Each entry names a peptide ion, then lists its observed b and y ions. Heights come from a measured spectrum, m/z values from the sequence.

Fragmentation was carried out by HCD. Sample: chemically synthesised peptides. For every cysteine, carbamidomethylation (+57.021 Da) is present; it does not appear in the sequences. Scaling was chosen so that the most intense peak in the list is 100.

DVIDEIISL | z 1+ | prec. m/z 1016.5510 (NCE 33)
215.10	54	b2
219.13	6	y2
328.19	37	b3
443.21	49	b4
572.26	100	b5
685.34	17	b6

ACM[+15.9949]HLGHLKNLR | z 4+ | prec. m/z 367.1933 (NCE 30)
175.12	65	y1
265.67	7	y4 2+
288.20	33	y2
322.22	9	y5 2+
363.22	32	y9 3+
390.75	22	y6 2+
402.25	76	y3
419.26	29	y7 2+
465.58	23	y11 3+
475.80	62	y8 2+
530.34	100	y4
544.33	72	y9 2+
643.42	50	y5
837.51	32	y7

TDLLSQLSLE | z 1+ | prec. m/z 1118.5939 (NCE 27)
148.06	2	y1
217.08	5	b2
261.14	6	y2
330.17	64	b3
348.18	6	y3
443.25	52	b4
461.26	10	y4
530.28	31	b5
589.32	20	y5
658.34	86	b6
676.35	15	y6
771.42	100	b7
789.44	3	y7
858.46	39	b8
971.54	13	b9

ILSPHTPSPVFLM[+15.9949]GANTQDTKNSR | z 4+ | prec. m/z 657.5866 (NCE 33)
175.12	39	y1
227.18	41	b2
262.15	13	y2
325.19	34	b6 2+
532.26	38	y9 2+
567.78	24	y10 2+
596.29	94	y11 2+
669.81	100	y12 2+
720.36	35	y6
726.35	44	y13 2+
782.91	21	b15 2+
799.88	43	y14 2+
833.45	39	b8
848.42	38	y7
849.42	23	y15 2+
949.47	17	y8
989.99	17	y18 2+
1029.57	48	b10
1040.51	17	y19 2+
1063.51	35	y9

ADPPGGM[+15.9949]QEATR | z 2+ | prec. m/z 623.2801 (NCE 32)
175.12	1	y1
187.07	1	b2
276.17	1	y2
284.12	1	b3
347.20	1	y3
376.17	1	y6 2+
381.18	1	b4
433.20	1	y8 2+
438.20	1	b5
476.25	1	y4
481.72	20	y9 2+
530.25	100	y10 2+
587.76	1	y11 2+
604.30	1	y5
751.34	1	y6
808.36	1	y7
865.38	3	y8
962.44	10	y9
1059.49	1	y10

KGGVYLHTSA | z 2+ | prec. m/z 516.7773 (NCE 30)
177.09	19	y2
186.12	7	b2
278.13	23	y3
342.21	7	b4
378.21	72	b7 2+
415.19	29	y4
428.74	100	b8 2+
472.25	44	b9 2+
505.28	11	b5
528.28	9	y5
618.36	35	b6
691.34	16	y6
755.42	48	b7
790.41	3	y7
847.43	7	y8
856.47	6	b8
904.45	43	y9

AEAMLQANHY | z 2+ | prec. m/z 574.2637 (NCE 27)
182.08	2	y1
201.09	100	b2
272.12	92	b3
316.64	1	y5 2+
319.14	22	y2
373.19	11	y6 2+
403.16	15	b4
433.18	18	y3
438.71	4	y7 2+
474.22	5	y8 2+
504.22	40	y4
516.25	6	b5
538.75	1	y9 2+
632.28	50	y5
644.31	2	b6
715.34	1	b7
745.36	92	y6
876.40	54	y7
947.44	91	y8
966.45	1	b9
1076.48	3	y9

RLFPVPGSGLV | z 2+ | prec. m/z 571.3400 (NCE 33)
118.09	9	y1
231.17	8	y2
355.72	2	b6 2+
384.23	19	b7 2+
417.26	4	b3
427.75	3	b8 2+
432.25	1	y5
456.26	7	b9 2+
514.31	2	b4
529.30	32	y6
613.38	85	b5
767.46	4	b7
854.49	7	b8
911.51	100	b9
1024.59	16	b10

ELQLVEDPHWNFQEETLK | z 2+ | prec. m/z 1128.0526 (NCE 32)
147.11	7	y1
243.13	6	b2
260.20	4	y2
361.24	12	y3
371.19	76	b3
484.28	30	b4
583.34	13	b5
666.32	5	y10 2+
714.85	37	y11 2+
747.39	15	y6
827.41	4	b7
883.41	4	b14 2+
886.42	18	y14 2+
894.46	12	y7
942.96	4	y15 2+
998.46	20	b16 2+
1006.99	5	y16 2+
1008.50	27	y8
1061.53	4	b9
1194.58	27	y9
1331.64	14	y10
1428.69	100	y11
1543.72	11	y12
1672.76	17	y13

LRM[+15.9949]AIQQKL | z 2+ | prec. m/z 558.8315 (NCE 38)
132.10	4	y1
244.64	7	b4 2+
260.20	55	y2
270.19	13	b2
301.18	4	b5 2+
365.21	5	b6 2+
388.26	5	y3
417.23	9	b3
488.26	48	b4
502.29	12	y8 2+
516.31	2	y4
601.35	100	b5
629.40	1	y5
700.44	1	y6
729.41	75	b6
847.47	1	y7
857.47	37	b7
985.56	2	b8

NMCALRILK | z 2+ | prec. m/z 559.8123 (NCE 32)
147.11	32	y1
246.09	27	b2
260.20	14	y2
357.26	1	y6 2+
373.28	5	y3
373.68	25	b6 2+
406.12	16	b3
430.22	6	b7 2+
437.27	30	y7 2+
477.16	4	b4
486.76	1	b8 2+
502.79	36	y8 2+
529.38	15	y4
590.24	1	b5
642.47	18	y5
713.50	43	y6
746.34	15	b6
859.43	19	b7
873.53	100	y7
972.51	17	b8
1004.57	4	y8

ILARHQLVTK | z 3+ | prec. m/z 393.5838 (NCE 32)
147.11	44	y1
227.18	7	b2
248.16	88	y2
347.23	21	y3
360.22	81	b6 2+
416.76	9	b7 2+
441.27	2	y7 2+
454.31	8	b4
460.31	7	y4
476.79	69	y8 2+
533.33	100	y9 2+
588.37	4	y5
591.37	12	b5
719.43	31	b6
725.43	5	y6
832.52	2	b7
952.57	1	y8